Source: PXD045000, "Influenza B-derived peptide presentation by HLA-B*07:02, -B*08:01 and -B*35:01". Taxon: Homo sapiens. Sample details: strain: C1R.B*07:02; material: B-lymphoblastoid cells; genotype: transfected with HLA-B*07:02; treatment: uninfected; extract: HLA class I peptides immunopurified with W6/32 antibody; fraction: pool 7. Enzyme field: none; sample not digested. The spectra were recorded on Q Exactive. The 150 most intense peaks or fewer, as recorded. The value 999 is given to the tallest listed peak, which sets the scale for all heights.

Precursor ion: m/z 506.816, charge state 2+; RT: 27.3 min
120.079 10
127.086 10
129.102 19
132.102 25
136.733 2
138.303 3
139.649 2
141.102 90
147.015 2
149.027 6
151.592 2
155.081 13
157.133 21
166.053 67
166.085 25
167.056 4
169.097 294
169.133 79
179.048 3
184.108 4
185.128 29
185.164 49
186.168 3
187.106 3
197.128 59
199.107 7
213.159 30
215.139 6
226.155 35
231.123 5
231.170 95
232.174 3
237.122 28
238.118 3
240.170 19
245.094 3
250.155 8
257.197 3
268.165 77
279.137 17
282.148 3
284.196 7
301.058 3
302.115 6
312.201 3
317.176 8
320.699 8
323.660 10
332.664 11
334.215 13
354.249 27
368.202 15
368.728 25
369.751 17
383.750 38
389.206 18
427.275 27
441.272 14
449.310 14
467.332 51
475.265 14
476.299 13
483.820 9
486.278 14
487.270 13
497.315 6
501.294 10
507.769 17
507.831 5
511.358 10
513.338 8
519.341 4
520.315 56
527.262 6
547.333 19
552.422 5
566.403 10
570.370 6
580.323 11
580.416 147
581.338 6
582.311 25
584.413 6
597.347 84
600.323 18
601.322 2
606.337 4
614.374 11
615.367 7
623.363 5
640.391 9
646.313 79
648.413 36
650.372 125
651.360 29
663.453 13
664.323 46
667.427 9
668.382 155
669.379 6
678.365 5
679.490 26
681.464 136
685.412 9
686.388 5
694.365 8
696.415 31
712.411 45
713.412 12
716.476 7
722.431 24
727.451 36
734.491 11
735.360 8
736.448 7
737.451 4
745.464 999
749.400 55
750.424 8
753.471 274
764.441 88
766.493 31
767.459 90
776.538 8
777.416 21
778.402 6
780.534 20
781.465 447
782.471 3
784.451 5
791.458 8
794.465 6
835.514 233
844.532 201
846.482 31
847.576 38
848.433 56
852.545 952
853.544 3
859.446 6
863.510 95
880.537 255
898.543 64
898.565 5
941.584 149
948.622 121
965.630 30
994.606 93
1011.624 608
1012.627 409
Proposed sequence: APVPKKLLM[+15.9949], almost certain, 99%
Mods: oxidation on M9; Formula: C47H85N11O11S; Bonds covered: 7 of 8; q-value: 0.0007; Protein's organism: Homo sapiens; Measured neutral mass: 1011.617 Da; Residues whose order the peaks leave open: K6-L7
Peak annotations:
745.464: y6
1012.627: p
169.097: b2
844.532: y7
941.584: y8
580.416: internal-PKKLL
681.464: y6-CH4SO
141.102: a2
268.165: b3
166.053: y1
520.315: y4
467.332: internal-PKKL
847.576: b8
648.413: y5
354.249: internal-PKK
780.534: y7-CH4SO
240.170: a3
279.137: y2
663.453: internal-PVPKKL
734.491: b7
250.155: b3-H2O
716.476: b7-H2O
215.139: y2-CH4SO
584.413: y5-CH4SO
167.056: y1+i
Probably mixed in: GPM[+15.9949]PKHIAF (2+), giving b2 155.081, y1 166.085, y2 237.122, b3 302.115, y4 487.270, b5 527.262, b6 664.323, y6 712.411, y7 859.446